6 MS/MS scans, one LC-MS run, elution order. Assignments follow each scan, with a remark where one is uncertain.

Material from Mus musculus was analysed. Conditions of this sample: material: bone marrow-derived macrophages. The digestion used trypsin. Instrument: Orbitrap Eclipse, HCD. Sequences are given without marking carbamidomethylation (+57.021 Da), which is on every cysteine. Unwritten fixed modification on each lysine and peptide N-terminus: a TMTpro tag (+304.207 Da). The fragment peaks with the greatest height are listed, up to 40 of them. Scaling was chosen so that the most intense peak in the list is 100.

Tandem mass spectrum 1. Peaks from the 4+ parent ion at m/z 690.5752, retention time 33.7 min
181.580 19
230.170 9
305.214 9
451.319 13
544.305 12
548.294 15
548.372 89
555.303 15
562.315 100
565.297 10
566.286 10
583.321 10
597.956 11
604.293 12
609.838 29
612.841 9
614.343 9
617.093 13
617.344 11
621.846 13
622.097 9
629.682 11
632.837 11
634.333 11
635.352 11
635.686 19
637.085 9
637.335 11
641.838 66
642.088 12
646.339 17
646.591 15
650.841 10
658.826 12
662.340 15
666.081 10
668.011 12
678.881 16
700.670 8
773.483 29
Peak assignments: 305.214 cleaved tag, 451.319 y1, 548.372 y2, 562.315 b3-H3PO4, 604.293 b8-H3PO4^2, 666.081 precursor-H3PO4^4, 678.881 y10-H3PO4^2, 700.670 y15^3, 773.483 y4
Possible sequences:
1. SST[Phospho]PPRQS[Phospho]PSRSSS[Phospho]PQPK (confidence 0.25)
2. S[Phospho]STPPRQS[Phospho]PSRSSS[Phospho]PQPK (confidence 0.10)
3. SS[Phospho]TPPRQS[Phospho]PSRSSS[Phospho]PQPK (confidence 0.10)
4. SST[Phospho]PPRQS[Phospho]PSRS[Phospho]SSPQPK (confidence 0.05)
The site of the modification is ambiguous.

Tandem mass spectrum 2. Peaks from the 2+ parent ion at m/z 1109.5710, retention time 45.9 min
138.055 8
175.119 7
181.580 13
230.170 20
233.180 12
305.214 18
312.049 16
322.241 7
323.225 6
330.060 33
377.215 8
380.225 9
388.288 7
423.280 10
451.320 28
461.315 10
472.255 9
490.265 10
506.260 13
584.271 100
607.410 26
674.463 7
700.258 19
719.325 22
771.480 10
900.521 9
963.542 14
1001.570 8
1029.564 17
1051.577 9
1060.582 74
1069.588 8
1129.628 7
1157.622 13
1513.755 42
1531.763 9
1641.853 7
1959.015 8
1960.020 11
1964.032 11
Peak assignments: 305.214 cleaved tag, 451.320 y1, 461.315 b1, 607.410 y3, 674.463 a3, 771.480 b4-H2O, 900.521 b5-H2O, 1029.564 b6-H2O, 1060.582 precursor-H3PO4^2, 1157.622 b7-H2O, 1513.755 b11-H3PO4, 1531.763 y12-H3PO4
Possible sequences:
1. RQLSEEQPS[Phospho]GN[Deamidated]GVK (confidence 0.55)

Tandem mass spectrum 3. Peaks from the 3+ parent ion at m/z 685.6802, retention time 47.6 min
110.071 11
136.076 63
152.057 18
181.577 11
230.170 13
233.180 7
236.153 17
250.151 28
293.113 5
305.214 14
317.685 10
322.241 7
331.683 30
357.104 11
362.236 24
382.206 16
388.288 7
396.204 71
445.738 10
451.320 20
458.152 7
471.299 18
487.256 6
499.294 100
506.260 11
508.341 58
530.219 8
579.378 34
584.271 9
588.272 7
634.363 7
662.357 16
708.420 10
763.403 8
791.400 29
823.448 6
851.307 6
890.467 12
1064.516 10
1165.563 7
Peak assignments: 110.071 Imm-H, 136.076 Imm-Y, 250.151 b2^2, 293.113 int(YE), 305.214 cleaved tag, 331.683 b3^2, 357.104 int(GS[Dehydrated]DD), 362.236 b1, 396.204 b4^2, 445.738 b5^2, 451.320 y1, 471.299 a2, 487.256 b6-H2O^2, 499.294 b2, 508.341 y2, 579.378 y3, 634.363 a3, 662.357 b3, 708.420 y4, 763.403 a4, 791.400 b4, 823.448 y5, 890.467 b5, 1064.516 y8, 1165.563 y9
Possible sequences:
1. GHYEVTGS[Dehydrated]DDEAGK (confidence 0.65)
2. GHYEVT[Dehydrated]GSDDEAGK (confidence 0.20)
The site of the modification is ambiguous.
Source protein: AHNAK nucleoprotein (Ahnak, E9Q616)

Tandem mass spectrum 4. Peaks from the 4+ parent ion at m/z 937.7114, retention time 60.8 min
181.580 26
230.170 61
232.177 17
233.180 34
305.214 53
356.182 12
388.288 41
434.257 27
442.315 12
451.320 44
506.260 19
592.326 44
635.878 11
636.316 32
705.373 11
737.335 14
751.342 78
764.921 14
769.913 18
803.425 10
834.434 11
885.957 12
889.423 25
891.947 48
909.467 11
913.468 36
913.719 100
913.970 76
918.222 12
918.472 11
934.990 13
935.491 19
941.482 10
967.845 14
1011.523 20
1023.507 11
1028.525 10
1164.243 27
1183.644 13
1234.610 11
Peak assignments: 305.214 cleaved tag, 434.257 b1, 451.320 y1, 635.878 y5^2, 1234.610 b9-H2O
Possible sequences:
1. EILESSSSDDEECPAEEHEEEKEK (confidence 0.60)

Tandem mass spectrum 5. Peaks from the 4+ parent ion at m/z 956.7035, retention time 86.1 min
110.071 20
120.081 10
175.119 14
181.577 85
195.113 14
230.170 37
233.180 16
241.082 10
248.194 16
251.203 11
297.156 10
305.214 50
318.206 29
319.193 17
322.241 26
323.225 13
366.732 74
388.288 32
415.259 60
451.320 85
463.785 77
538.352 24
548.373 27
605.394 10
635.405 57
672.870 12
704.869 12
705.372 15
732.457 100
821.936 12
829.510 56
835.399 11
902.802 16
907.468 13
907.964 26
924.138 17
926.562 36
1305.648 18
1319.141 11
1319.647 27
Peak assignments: 120.081 Imm-F, 195.113 int(PP), 297.156 int(PAQ), 305.214 cleaved tag, 318.206 y3^2, 366.732 y4^2, 415.259 y5^2, 451.320 y1, 463.785 y6^2, 538.352 y2, 635.405 y3, 704.869 b9^2, 705.372 b9^2 isotope, 732.457 y4, 829.510 y5, 926.562 y6
Possible sequences:
1. M[Oxidation]GRFPVREDLS[Phospho]DVT[Phospho]DEDTGPAQPPPPSK as its M+1 isotope (confidence 0.40)
2. M[Oxidation]GRFPVREDLS[Phospho]DVTDEDT[Phospho]GPAQPPPPSK as its M+1 isotope (confidence 0.30)
3. M[Oxidation]GRFPVREDLSDVT[Phospho]DEDT[Phospho]GPAQPPPPSK as its M+1 isotope (confidence 0.20)
The site of the modification is ambiguous.
Source protein: Rab-like protein 6 (Rabl6, Q5U3K5)

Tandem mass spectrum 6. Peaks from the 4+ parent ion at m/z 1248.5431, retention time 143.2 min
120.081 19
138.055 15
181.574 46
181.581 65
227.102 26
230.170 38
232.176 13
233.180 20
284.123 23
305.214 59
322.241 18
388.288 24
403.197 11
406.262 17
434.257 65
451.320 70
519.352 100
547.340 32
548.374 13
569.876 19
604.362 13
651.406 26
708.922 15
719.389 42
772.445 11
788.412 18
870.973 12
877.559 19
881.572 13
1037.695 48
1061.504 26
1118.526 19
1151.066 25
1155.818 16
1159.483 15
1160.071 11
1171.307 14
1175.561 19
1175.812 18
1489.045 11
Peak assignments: 120.081 Imm-F, 227.102 int(PE), 284.123 int(EGP), 305.214 cleaved tag, 406.262 a1, 434.257 b1, 451.320 y1, 519.352 y4^2, 547.340 b2, 569.876 y5^2, 604.362 b3, 651.406 y6^2, 708.922 y7^2, 719.389 b4, 788.412 b5-H3PO4, 1037.695 y4, 1061.504 b8-H3PO4, 1118.526 b9-H3PO4, 1159.483 b8
Possible sequences:
1. ELGDS[Phospho]SGEGPEFVEEEEEVALRS[Phospho]DS[Phospho]EGS[Phospho]DYTPGKK (confidence 0.50)
2. ELGDSS[Phospho]GEGPEFVEEEEEVALRS[Phospho]DS[Phospho]EGS[Phospho]DYTPGKK (confidence 0.30)
The site of the modification is ambiguous.